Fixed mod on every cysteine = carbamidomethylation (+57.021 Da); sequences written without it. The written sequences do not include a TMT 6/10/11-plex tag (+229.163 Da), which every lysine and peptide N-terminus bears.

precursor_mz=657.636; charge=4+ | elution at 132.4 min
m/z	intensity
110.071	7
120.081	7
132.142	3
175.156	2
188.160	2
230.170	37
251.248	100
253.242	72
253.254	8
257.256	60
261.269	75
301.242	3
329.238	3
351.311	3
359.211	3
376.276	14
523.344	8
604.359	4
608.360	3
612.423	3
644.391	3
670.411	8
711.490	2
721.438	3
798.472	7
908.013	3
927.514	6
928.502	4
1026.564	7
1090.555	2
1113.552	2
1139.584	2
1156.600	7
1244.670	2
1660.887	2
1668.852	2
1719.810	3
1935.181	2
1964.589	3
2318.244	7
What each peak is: 120.081 imm. F | 230.170 whole tag | 301.242 a1+ | 329.238 b1+ | 376.276 y1+ | 523.344 y2+ | 670.411 y3+ | 798.472 y4+ | 927.514 y5+
Candidates:
  VKN[+0.9840]GEEQKVEQFFK, probability 80%
Neutral mass: 2626.515 Da

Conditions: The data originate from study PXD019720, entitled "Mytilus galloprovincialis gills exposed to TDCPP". Organism of origin: Mytilus galloprovincialis. Enzyme: trypsin. Measurements were performed with LTQ Orbitrap Elite as the instrument.